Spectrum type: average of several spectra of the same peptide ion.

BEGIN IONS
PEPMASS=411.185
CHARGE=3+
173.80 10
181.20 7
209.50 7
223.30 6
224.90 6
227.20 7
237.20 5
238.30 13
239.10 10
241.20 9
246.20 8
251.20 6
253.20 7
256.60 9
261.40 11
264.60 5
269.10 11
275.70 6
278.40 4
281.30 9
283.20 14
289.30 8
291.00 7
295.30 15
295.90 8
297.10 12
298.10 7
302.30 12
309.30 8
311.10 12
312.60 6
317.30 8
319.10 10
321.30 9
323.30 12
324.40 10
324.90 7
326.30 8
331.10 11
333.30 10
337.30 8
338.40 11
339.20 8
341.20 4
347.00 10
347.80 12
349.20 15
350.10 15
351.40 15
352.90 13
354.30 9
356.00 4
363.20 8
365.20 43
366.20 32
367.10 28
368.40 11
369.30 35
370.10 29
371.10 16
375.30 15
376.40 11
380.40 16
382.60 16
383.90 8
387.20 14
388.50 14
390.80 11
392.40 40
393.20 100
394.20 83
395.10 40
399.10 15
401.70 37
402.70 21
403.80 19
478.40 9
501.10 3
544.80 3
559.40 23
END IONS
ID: ESGGGGGGAQGGGGAR
Assignment confidence: 90%
Mods: none
Calculated monoisotopic mass: 1230.5337 Da
Cleavages seen: 2 of 15
Order taken from the database: E1-G4, A9-R16
Annotation: [(331.10, "b4"), (337.30, "y8²⁺")]

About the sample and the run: Sample source (organism): Gallus gallus. Peptides were fragmented with CID. Expect fragment mass errors of up to 0.5 m/z.